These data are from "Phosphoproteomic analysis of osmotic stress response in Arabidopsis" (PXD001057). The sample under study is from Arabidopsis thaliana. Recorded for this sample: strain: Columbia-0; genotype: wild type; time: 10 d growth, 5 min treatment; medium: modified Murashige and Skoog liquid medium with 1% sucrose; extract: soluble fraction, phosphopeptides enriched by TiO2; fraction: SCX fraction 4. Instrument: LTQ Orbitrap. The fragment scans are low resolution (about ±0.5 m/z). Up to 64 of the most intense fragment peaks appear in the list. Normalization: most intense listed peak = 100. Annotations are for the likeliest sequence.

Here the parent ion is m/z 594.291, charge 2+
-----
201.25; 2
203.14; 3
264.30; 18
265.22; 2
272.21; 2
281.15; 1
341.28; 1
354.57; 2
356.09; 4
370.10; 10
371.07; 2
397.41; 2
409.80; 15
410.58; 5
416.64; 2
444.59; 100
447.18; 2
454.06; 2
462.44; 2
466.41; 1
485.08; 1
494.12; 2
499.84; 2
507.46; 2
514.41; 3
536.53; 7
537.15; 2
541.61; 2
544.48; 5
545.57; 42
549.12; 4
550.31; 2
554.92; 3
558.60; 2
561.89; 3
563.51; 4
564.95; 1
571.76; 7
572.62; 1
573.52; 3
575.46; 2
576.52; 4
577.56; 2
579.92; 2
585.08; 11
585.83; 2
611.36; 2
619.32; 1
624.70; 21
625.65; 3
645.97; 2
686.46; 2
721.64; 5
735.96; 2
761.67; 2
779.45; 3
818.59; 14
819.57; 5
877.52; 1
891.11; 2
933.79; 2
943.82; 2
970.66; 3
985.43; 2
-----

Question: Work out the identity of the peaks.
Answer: 203.14 [b2], 264.30 [y5(2+)], 272.21 [b3-H3PO4], 370.10 [b3], 371.07 [b3 isotope], 409.80 [y8(2+)], 444.59 [y9-H3PO4(2+)], 545.57 [precursor-H3PO4(2+)], 563.51 [b6-H3PO4], 585.08 [precursor-H2O(2+)], 624.70 [y6], 625.65 [y6 isotope], 721.64 [y7], 818.59 [y8], 819.57 [y8 isotope], 970.66 [b9]

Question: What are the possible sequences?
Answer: SDS(ph)PPPPLVAK, probability 95%

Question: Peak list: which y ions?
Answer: y5, y6, y7 and y8.

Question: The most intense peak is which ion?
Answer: Assignment for m/z 444.59: y9-H3PO4(2+), i.e. the last 9 residues (SPPPPLVAK), charge 2+ after loss of phosphoric acid.

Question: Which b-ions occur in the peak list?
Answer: b2, b3 and b9.

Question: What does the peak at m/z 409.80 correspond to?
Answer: m/z 409.80 is assigned as y8(2+), that is, the last 8 residues (PPPPLVAK), charge 2+.